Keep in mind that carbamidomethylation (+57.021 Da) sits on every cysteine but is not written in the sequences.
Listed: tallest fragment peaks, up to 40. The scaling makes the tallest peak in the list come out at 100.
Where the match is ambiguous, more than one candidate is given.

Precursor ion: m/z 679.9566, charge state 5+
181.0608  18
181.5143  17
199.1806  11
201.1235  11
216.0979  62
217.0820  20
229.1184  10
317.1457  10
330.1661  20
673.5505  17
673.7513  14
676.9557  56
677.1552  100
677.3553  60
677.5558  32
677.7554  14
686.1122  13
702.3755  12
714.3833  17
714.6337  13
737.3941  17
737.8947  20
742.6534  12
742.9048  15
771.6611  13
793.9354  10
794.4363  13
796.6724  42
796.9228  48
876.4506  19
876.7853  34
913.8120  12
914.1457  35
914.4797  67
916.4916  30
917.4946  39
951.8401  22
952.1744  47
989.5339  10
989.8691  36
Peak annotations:
ion	m/z
b2	216.0979
b3	317.1457
y8	916.4916
Candidate: SQTDLLIDQLHEAFAQLAEEKVPGINKMEK 60%; or anything else 40%

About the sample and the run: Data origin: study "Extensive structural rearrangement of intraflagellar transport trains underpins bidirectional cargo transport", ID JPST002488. Sample from Chlamydomonas reinhardtii. The sample: strain: CC-4422 (dhc1b-3, mt+); genotype: dhc1b-3 temperature-sensitive dynein-2 heavy chain mutant; material: cilia; treatment: 34 °C for 10 hours, in situ DSSO cross-linking; medium: Tris-acetate-phosphate (TAP); extract: DSSO cross-linked peptides, size exclusion chromatography fraction; fraction: SEC B2. The peptides come from proteins digested with trypsin. Which instrument? Orbitrap Eclipse.